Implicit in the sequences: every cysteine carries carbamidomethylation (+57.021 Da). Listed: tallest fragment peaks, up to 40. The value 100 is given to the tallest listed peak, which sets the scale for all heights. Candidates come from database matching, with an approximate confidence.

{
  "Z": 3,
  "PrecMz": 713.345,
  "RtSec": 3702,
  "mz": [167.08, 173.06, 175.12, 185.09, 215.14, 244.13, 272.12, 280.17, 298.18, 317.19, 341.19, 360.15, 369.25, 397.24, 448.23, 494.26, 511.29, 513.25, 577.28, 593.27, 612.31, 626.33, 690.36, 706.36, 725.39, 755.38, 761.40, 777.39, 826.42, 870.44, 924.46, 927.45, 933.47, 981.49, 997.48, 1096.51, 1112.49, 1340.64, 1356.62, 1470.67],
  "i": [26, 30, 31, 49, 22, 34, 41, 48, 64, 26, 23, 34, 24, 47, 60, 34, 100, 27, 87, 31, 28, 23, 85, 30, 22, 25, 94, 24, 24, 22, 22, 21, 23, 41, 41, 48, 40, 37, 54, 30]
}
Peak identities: PSIVN internal at 511.29, y7 at 761.40, y5 at 577.28, y6 at 690.36, PSI internal at 298.18, y4 at 448.23, y12 at 1356.62, PS internal at 185.09, y10 at 1096.51, PSI-H2O internal at 280.17, VPSI internal at 397.24, b3 at 272.12, y9 at 981.49, a3 at 244.13, y1 at 175.12, b2 at 173.06, y13 at 1470.67, PS-H2O internal at 167.08, y3 at 317.19, y8 at 924.46
Interpretation: DGVPSIVNP[Oxidation]FDGYALEMAAR
Match confidence: 70%
Not ruled out: DGVP[Oxidation]SIVNPFDGYALEMAAR - 15%; DGVPSIVNPFDGYALEM[Oxidation]AAR - 10%
Protein match: Electron transfer flavoprotein small subunit (etfB, E6MI06); Location: 28-47; Protein's organism: Pseudoramibacter alactolyticus

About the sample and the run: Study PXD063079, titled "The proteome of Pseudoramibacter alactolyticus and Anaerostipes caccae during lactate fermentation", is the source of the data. The study's record names Anaerostipes caccae and Pseudoramibacter alactolyticus. The sample: material: cells; time: mid-exponential phase. Proteins were proteolysed with trypsin. Data were collected with HCD fragmentation on Q Exactive.